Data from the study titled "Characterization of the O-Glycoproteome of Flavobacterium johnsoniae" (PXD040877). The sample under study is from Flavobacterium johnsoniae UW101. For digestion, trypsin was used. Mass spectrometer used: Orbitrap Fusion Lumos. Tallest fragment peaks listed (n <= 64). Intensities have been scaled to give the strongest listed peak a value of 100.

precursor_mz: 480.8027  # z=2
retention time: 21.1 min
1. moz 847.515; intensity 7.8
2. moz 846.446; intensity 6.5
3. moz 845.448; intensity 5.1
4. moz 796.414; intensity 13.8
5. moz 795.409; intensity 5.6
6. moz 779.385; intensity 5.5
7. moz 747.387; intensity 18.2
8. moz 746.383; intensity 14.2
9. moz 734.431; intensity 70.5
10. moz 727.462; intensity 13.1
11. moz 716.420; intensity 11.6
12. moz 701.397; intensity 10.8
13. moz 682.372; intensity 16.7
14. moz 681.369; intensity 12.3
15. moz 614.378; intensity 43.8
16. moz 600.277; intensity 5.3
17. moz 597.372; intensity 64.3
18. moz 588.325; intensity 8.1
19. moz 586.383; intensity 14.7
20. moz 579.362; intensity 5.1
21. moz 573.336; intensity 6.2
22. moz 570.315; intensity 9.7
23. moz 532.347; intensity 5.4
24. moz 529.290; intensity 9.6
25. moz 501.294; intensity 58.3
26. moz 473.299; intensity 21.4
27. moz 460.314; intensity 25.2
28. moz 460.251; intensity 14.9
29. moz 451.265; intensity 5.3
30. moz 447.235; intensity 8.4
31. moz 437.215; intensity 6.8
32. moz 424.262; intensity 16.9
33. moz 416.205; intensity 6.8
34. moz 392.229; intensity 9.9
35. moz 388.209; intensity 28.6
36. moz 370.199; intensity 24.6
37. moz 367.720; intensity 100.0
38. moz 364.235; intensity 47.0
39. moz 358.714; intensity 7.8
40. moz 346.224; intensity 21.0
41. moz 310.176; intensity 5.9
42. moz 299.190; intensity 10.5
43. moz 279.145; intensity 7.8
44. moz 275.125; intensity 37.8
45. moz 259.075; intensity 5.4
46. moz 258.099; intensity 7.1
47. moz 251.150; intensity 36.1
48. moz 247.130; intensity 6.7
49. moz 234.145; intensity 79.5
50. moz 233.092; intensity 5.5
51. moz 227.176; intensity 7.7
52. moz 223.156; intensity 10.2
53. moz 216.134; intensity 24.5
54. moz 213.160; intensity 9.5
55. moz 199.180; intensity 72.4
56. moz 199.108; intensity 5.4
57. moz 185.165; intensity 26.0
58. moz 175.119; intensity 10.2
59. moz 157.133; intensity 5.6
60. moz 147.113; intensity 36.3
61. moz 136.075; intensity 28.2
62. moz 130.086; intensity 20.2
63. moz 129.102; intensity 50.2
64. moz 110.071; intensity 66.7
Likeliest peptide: LIHHLISK
Probability correct: 0.99
Lower-ranked matches: nothing close
Elemental formula: C45H77N13O10
Cleavages seen: 7 of 7
Peaks accounted for:
1. moz 847.515; intensity 7.8; ion y7
2. moz 846.446; intensity 6.5; ion ?
3. moz 845.448; intensity 5.1; ion ?
4. moz 796.414; intensity 13.8; ion ?
5. moz 795.409; intensity 5.6; ion ?
6. moz 779.385; intensity 5.5; ion ?
7. moz 747.387; intensity 18.2; ion ?
8. moz 746.383; intensity 14.2; ion ?
9. moz 734.431; intensity 70.5; ion y6
10. moz 727.462; intensity 13.1; ion b6
11. moz 716.420; intensity 11.6; ion y6-H2O
12. moz 701.397; intensity 10.8; ion ?
13. moz 682.372; intensity 16.7; ion ?
14. moz 681.369; intensity 12.3; ion ?
15. moz 614.378; intensity 43.8; ion b5
16. moz 600.277; intensity 5.3; ion ?
17. moz 597.372; intensity 64.3; ion y5
18. moz 588.325; intensity 8.1; ion ?
19. moz 586.383; intensity 14.7; ion a5
20. moz 579.362; intensity 5.1; ion y5-H2O
21. moz 573.336; intensity 6.2; ion ?
22. moz 570.315; intensity 9.7; ion ?
23. moz 532.347; intensity 5.4; ion ?
24. moz 529.290; intensity 9.6; ion ?
25. moz 501.294; intensity 58.3; ion b4
26. moz 473.299; intensity 21.4; ion a4
27. moz 460.314; intensity 25.2; ion y4
28. moz 460.251; intensity 14.9; ion ?
29. moz 451.265; intensity 5.3; ion internal HLIS
30. moz 447.235; intensity 8.4; ion ?
31. moz 437.215; intensity 6.8; ion ?
32. moz 424.262; intensity 16.9; ion y7 2+
33. moz 416.205; intensity 6.8; ion ?
34. moz 392.229; intensity 9.9; ion ?
35. moz 388.209; intensity 28.6; ion internal IHH
36. moz 370.199; intensity 24.6; ion ?
37. moz 367.720; intensity 100.0; ion y6 2+
38. moz 364.235; intensity 47.0; ion b3
39. moz 358.714; intensity 7.8; ion y6-H2O 2+
40. moz 346.224; intensity 21.0; ion b3-H2O
41. moz 310.176; intensity 5.9; ion ?
42. moz 299.190; intensity 10.5; ion y5 2+
43. moz 279.145; intensity 7.8; ion ?
44. moz 275.125; intensity 37.8; ion internal HH
45. moz 259.075; intensity 5.4; ion ?
46. moz 258.099; intensity 7.1; ion ?
47. moz 251.150; intensity 36.1; ion b4 2+
48. moz 247.130; intensity 6.7; ion internal HH-CO
49. moz 234.145; intensity 79.5; ion y2
50. moz 233.092; intensity 5.5; ion ?
51. moz 227.176; intensity 7.7; ion b2
52. moz 223.156; intensity 10.2; ion ?
53. moz 216.134; intensity 24.5; ion y2-H2O
54. moz 213.160; intensity 9.5; ion ?
55. moz 199.180; intensity 72.4; ion a2
56. moz 199.108; intensity 5.4; ion ?
57. moz 185.165; intensity 26.0; ion ?
58. moz 175.119; intensity 10.2; ion ?
59. moz 157.133; intensity 5.6; ion ?
60. moz 147.113; intensity 36.3; ion y1
61. moz 136.075; intensity 28.2; ion ?
62. moz 130.086; intensity 20.2; ion y1-NH3
63. moz 129.102; intensity 50.2; ion y1-H2O
64. moz 110.071; intensity 66.7; ion H immonium